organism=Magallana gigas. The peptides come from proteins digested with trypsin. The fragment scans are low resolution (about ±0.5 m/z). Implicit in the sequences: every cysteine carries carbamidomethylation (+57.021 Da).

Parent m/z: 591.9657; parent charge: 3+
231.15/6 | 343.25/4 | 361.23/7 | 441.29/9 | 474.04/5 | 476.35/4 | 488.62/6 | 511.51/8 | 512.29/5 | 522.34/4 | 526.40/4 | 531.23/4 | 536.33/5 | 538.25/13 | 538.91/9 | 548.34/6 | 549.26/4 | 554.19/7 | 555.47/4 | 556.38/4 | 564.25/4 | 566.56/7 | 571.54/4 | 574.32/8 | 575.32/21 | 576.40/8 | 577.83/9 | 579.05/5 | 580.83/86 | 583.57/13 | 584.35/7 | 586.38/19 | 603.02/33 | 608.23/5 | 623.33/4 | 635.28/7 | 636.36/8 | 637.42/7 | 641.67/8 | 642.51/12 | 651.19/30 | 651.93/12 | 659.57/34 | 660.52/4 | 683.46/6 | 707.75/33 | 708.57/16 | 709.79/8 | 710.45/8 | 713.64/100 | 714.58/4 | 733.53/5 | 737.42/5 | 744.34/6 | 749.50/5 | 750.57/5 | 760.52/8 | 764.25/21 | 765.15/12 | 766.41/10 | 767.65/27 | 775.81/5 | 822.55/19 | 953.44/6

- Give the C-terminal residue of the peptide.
  Arginine, symbol R.

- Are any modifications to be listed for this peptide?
  The answer is no.

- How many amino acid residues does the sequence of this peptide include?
  The peptide has 15 residues.

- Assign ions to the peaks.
  y4	511.51
y9^2	538.25
y11^2 +EP	651.19
y12^2 +L	707.75
y13^2 +L	764.25
y14^3 +S	538.91
b3 +CSL	361.23
b5 +LE	603.02
a5	575.32

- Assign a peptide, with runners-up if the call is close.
    CSLLEPVMGYLHAQR	99%

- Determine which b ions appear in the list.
  b3 and b5.